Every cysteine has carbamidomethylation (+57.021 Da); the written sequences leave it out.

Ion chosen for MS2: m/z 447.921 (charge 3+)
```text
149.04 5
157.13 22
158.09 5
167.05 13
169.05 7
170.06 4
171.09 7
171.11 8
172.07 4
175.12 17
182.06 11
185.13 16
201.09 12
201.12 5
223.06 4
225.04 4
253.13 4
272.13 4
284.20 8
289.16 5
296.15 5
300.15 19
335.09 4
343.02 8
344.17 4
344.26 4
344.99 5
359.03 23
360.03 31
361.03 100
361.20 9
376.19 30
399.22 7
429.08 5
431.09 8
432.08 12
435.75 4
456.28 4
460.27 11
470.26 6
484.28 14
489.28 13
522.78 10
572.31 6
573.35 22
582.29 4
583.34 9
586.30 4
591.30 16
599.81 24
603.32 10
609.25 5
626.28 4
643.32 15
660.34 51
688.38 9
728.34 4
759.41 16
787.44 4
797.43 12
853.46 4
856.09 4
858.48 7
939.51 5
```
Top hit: ALVAEVVGNLSNR - 0.99
Formula: C57H100N18O19; Neutral mass: 1340.741 Da
Labelled peaks:
```text
149.04 5 [unassigned]
157.13 22 [a2]
158.09 5 [y1-NH3]
167.05 13 [unassigned]
169.05 7 [unassigned]
170.06 4 [unassigned]
171.09 7 [unassigned]
171.11 8 [unassigned]
172.07 4 [unassigned]
175.12 17 [y1]
182.06 11 [unassigned]
185.13 16 [b2]
201.09 12 [unassigned]
201.12 5 [unassigned]
223.06 4 [unassigned]
225.04 4 [unassigned]
253.13 4 [unassigned]
272.13 4 [unassigned]
284.20 8 [b3]
289.16 5 [y2]
296.15 5 [unassigned]
300.15 19 [int. VAE]
335.09 4 [unassigned]
343.02 8 [unassigned]
344.17 4 [unassigned]
344.26 4 [unassigned]
344.99 5 [unassigned]
359.03 23 [unassigned]
360.03 31 [unassigned]
361.03 100 [unassigned]
361.20 9 [unassigned]
376.19 30 [y3]
399.22 7 [int. VAEV]
429.08 5 [unassigned]
431.09 8 [unassigned]
432.08 12 [unassigned]
435.75 4 [unassigned]
456.28 4 [a5]
460.27 11 [unassigned]
470.26 6 [unassigned]
484.28 14 [b5]
489.28 13 [y4]
522.78 10 [unassigned]
572.31 6 [unassigned]
573.35 22 [unassigned]
582.29 4 [unassigned]
583.34 9 [b6]
586.30 4 [y5-NH3]
591.30 16 [unassigned]
599.81 24 [unassigned]
603.32 10 [y5]
609.25 5 [unassigned]
626.28 4 [unassigned]
643.32 15 [y6-NH3]
660.34 51 [y6]
688.38 9 [unassigned]
728.34 4 [unassigned]
759.41 16 [y7]
787.44 4 [unassigned]
797.43 12 [unassigned]
853.46 4 [unassigned]
856.09 4 [unassigned]
858.48 7 [y8]
939.51 5 [unassigned]
```

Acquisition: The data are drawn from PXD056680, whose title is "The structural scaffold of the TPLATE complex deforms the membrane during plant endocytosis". The material is from Arabidopsis thaliana. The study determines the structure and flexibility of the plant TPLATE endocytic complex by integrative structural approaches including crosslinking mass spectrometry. Purified TPLATE complex crosslinked with DSSO in solution, reduced, alkylated, Trypsin/LysC digested; nanoLC on 50 cm μPAC C18 column, Orbitrap Fusion Lumos data-dependent acquisition with stepped HCD. The enzyme used for digestion was trypsin.